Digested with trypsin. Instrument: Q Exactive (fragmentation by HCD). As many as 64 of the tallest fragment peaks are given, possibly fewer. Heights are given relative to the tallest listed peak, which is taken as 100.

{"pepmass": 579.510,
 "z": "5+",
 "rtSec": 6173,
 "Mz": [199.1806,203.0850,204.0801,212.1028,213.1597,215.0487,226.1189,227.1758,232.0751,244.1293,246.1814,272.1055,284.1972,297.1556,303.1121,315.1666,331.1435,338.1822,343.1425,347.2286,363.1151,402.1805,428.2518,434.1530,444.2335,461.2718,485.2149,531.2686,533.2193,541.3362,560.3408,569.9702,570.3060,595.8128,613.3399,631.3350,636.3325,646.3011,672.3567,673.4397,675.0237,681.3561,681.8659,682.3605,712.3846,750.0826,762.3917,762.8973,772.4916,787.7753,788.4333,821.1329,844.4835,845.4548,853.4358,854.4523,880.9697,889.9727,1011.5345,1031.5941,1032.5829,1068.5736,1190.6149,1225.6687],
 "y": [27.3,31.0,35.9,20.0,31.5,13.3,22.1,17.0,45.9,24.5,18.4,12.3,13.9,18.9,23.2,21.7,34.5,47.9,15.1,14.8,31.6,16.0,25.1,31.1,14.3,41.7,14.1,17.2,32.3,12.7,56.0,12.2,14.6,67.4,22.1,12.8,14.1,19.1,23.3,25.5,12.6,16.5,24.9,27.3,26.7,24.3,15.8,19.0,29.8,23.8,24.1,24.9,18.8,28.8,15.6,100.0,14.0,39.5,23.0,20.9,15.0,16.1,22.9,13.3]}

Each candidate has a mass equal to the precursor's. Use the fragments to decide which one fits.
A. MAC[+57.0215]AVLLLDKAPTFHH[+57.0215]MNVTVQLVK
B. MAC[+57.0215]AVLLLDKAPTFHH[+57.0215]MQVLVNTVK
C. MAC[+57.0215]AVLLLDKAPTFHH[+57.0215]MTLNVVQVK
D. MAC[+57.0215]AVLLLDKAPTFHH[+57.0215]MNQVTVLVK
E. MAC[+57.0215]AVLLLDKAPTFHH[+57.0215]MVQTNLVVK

(B)
Match counts for b and y ions: 18 for A, 22 for B, 18 for C, 18 for D and 18 for E.

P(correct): 85%
Interpreted peaks:
  199.1806 int. LL-28
  203.0850 b2
  204.0801 int. AC[+57.0215]-28
  213.1597 int. VL
  227.1758 int. LL
  232.0751 int. AC[+57.0215]
  244.1293 int. DK
  246.1814 y2
  284.1972 int. AVL
  303.1121 int. AC[+57.0215]A
  315.1666 int. DKA
  331.1435 int. C[+57.0215]AV
  347.2286 y3
  363.1151 b3
  402.1805 int. AC[+57.0215]AV
  428.2518 int. LDKA
  434.1530 b4
  461.2718 y4
  533.2193 b5
  560.3408 y5
  569.9702 y14^3
  570.3060 y14^3+i
  613.3399 y10^2
  646.3011 b6
  681.8659 y11^2
  712.3846 y18^3
  750.0826 y19^3
  772.4916 y7
  787.7753 y20^3
  844.4835 y22^3
  845.4548 y14-18^2
  854.4523 y14^2
  880.9697 y15-18^2
  889.9727 y15^2
  1011.5345 y17^2
  1031.5941 y9
  1225.6687 y10